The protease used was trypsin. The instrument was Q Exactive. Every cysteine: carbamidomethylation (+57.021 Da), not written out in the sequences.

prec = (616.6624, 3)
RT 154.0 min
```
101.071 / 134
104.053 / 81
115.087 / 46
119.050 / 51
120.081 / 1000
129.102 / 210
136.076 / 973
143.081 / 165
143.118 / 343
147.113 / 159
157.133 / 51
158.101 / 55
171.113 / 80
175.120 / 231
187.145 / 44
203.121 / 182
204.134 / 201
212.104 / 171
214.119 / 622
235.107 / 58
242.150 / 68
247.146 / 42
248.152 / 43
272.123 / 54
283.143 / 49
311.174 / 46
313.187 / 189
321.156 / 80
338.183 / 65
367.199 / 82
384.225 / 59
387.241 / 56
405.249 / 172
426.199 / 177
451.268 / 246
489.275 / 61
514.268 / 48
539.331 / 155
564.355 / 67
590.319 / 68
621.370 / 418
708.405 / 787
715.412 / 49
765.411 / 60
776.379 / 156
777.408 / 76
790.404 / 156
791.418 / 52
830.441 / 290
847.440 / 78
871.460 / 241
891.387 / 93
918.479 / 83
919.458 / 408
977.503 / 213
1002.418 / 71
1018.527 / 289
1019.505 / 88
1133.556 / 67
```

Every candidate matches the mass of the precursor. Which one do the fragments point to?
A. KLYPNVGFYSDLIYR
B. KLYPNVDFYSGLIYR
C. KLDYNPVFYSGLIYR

B, which is KLYPNVDFYSGLIYR. Matching the b and y ions to the spectrum gives 7 for A, 13 for B and 10 for C.

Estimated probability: 99%
Matched peaks: immonium F 120.081, immonium Y 136.076, GL-CO internal 143.118, GL internal 171.113, y1 175.120, PN internal 212.104, NV internal 214.119, PNV internal 311.174, y2-NH3 321.156, y2 338.183, b3-H2O 387.241, b3 405.249, PNVD internal 426.199, y3 451.268, y4 564.355, y5 621.370, y6 708.405, b6 715.412, b7 830.441, y7 871.460, b8 977.503, y8 1018.527, y9 1133.556